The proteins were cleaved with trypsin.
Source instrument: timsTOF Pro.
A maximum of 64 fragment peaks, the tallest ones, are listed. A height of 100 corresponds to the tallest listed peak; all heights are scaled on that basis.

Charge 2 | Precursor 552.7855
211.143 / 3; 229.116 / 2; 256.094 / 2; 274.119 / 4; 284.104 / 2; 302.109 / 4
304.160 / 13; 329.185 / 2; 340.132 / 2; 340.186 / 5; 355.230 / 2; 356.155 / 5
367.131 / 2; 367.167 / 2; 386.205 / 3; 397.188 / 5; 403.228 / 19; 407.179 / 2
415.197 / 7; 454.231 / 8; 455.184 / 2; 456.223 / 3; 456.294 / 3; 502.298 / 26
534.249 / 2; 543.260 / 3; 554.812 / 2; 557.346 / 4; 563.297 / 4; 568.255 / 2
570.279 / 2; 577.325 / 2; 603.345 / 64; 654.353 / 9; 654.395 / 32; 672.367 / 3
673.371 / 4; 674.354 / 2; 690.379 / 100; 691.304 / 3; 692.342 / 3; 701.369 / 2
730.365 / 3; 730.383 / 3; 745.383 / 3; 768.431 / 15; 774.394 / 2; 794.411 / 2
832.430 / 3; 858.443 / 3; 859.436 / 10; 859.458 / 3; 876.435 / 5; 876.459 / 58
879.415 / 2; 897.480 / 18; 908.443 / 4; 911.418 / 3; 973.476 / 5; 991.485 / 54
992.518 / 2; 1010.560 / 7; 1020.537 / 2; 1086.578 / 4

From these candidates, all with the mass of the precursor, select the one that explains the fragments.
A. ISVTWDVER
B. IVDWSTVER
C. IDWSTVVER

Choice C (IDWSTVVER). In terms of matched b and y ions, the counts are 3 for A, 3 for B and 9 for C.

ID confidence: 99%
Fragment assignments: [(229.116, "b2"), (274.119, "internal-WS"), (304.160, "y2"), (386.205, "y3-NH3"), (397.188, "b3-H2O"), (403.228, "y3"), (415.197, "b3"), (502.298, "y4"), (603.345, "y5"), (672.367, "y6-H2O"), (690.379, "y6"), (858.443, "y7-H2O"), (859.436, "y7-NH3"), (876.459, "y7"), (973.476, "y8-H2O"), (991.485, "y8")]